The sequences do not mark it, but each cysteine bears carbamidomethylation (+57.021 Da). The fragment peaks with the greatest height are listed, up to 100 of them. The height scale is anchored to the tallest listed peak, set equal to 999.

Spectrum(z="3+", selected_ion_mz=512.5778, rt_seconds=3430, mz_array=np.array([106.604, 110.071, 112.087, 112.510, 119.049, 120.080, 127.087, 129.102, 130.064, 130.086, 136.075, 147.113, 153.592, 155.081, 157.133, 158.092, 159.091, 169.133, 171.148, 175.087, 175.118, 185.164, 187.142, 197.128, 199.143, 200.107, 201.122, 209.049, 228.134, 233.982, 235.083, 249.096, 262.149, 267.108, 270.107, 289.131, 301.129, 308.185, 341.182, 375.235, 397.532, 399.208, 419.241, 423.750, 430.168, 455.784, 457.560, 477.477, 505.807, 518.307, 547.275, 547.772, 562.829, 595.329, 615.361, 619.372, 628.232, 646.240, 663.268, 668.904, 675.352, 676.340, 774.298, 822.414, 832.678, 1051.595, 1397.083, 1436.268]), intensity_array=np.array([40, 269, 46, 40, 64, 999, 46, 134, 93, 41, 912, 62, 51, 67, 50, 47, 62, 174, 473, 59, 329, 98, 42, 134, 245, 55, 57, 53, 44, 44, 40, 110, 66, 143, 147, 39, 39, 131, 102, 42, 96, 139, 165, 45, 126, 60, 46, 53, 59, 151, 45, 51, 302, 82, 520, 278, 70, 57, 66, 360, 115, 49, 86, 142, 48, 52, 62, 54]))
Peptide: EHYTDQFPVIMR
Conf.: high, 99%
Mods: none | Calculated mass: 1534.7238 Da | Intensity explained: 50% | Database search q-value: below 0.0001 | Protein match: Probable inorganic carbon transporter subunit DabA (dabA, A0A0K2GK39) | Location: 531-542 | Neutral mass: 1534.712 Da
Peak identities:
* 110.071 = immonium H
* 112.087 = immonium R-NH3
* 120.080 = immonium F
* 136.075 = immonium Y
* 158.092 = y1-NH3
* 169.133 = int PV-CO
* 175.118 = y1
* 197.128 = int PV
* 249.096 = b2-H2O
* 267.108 = b2
* 289.131 = y2-NH3
* 301.129 = int HY
* 308.185 = y5(2+)
* 419.241 = y3
* 430.168 = b3
* 518.307 = y4
* 615.361 = y5
* 628.232 = b5-H2O
* 646.240 = b5
* 774.298 = b6

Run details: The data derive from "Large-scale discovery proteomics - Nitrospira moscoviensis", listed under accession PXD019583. The sample under study is from Nitrospira moscoviensis. Conditions of this sample: run type: fraction series; strain: M-1; genome: NZ_CP011801.1; material: cells; medium: NOB mineral salts medium with nitrite; setting: membrane bioreactor, steady state; extract: soluble protein fraction, high pH reversed-phase fractionated; fraction: high pH fraction 8. Proteins were digested with trypsin. The instrument used was Q Exactive.